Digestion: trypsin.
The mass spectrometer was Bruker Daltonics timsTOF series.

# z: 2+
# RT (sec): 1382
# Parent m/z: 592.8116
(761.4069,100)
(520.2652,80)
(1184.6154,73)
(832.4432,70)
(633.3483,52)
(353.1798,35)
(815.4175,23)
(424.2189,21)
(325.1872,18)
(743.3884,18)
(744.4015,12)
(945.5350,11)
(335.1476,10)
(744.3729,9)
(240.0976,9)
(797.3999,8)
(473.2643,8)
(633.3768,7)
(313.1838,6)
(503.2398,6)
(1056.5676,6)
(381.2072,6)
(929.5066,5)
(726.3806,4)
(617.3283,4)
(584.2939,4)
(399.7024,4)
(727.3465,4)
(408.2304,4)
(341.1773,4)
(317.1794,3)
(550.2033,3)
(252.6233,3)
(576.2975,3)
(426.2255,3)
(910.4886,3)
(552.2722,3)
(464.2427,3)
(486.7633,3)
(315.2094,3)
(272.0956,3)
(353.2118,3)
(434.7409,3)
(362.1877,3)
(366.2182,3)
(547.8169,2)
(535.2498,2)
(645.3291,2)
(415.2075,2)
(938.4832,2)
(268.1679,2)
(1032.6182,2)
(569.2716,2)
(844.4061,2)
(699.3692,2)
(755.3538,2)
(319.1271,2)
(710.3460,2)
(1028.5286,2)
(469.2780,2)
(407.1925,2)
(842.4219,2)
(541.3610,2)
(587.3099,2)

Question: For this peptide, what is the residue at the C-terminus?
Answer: The residue is arginine (R).

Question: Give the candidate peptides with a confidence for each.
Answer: {"[-17.0265]-QQLAQLGKC[+57.0215]R": "very strong, 99%"}

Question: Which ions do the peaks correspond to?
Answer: 240.0976 b(2) | 313.1838 int QLA | 317.1794 y(5)²⁺ | 325.1872 a(3) | 335.1476 y(2) | 353.1798 b(3) | 381.2072 y(6)²⁺ | 407.1925 b(4)-NH3 | 424.2189 b(4) | 473.2643 y(8)²⁺ | 503.2398 y(4)-NH3 | 520.2652 y(4) | 535.2498 b(5)-NH3 | 552.2722 b(5) | 584.2939 precursor-NH3²⁺ | 633.3483 y(5) | 744.3729 y(6)-NH3 | 761.4069 y(6) | 815.4175 y(7)-NH3 | 832.4432 y(7) | 945.5350 y(8) | 1056.5676 y(9)-NH3 | 1184.6154 precursor

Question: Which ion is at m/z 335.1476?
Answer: Ion y(2) is the peak at m/z 335.1476: the last 2 residues (CR), charge 1+.

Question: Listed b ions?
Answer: b2, b3, b4 and b5.

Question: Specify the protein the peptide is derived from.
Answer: Ketol-acid reductoisomerase (NADP(+)) (ilvC, P58256, Escherichia coli), residues 12 to 21.

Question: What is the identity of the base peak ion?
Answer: The peak at m/z 761.4069 is assigned to y(6), which represents the last 6 residues (QLGKCR), charge 1+.